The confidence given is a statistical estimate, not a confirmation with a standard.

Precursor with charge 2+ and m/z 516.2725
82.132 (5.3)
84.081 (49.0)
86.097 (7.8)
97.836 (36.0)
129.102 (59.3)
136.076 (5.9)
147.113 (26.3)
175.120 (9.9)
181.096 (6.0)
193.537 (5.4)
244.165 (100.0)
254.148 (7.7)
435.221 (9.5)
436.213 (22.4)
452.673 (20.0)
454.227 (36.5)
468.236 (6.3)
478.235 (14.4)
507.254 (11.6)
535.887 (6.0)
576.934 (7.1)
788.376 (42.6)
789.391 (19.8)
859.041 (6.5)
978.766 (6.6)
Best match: KNELTSDPK
ID confidence: high, 90%
Runners-up: none found
Molecular formula: C43H74N12O17
Calculated monoisotopic mass: 1030.5295 Da
Bond coverage: 3 of 8
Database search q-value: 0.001
Neutral mass: 1030.530 Da
Stretches of unproven order: K1-N2, E3-D7
Annotation:
82.132 (5.3) = unknown
84.081 (49.0) = imm. K-NH3
86.097 (7.8) = imm. L/I
97.836 (36.0) = unknown
129.102 (59.3) = y1-H2O
136.076 (5.9) = unknown
147.113 (26.3) = y1
175.120 (9.9) = unknown
181.096 (6.0) = unknown
193.537 (5.4) = unknown
244.165 (100.0) = y2
254.148 (7.7) = unknown
435.221 (9.5) = unknown
436.213 (22.4) = unknown
452.673 (20.0) = unknown
454.227 (36.5) = unknown
468.236 (6.3) = unknown
478.235 (14.4) = unknown
507.254 (11.6) = unknown
535.887 (6.0) = unknown
576.934 (7.1) = unknown
788.376 (42.6) = b7
789.391 (19.8) = y7
859.041 (6.5) = unknown
978.766 (6.6) = unknown

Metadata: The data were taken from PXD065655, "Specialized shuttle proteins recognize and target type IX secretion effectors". The sample was taken from Flavobacterium johnsoniae. Recorded for this sample: strain: CJ1827 (streptomycin-resistant derivative of ATCC 17061); material: cell lysate; medium: Casitone Yeast Extract (CYE); extract: anti-GFP co-immunoprecipitation after DSSO cross-linking. Digested with trypsin. Spectrometer: Q Exactive Plus. These are deconvoluted peaks, so an ion of higher charge, the precursor included, can appear at its 1+ m/z.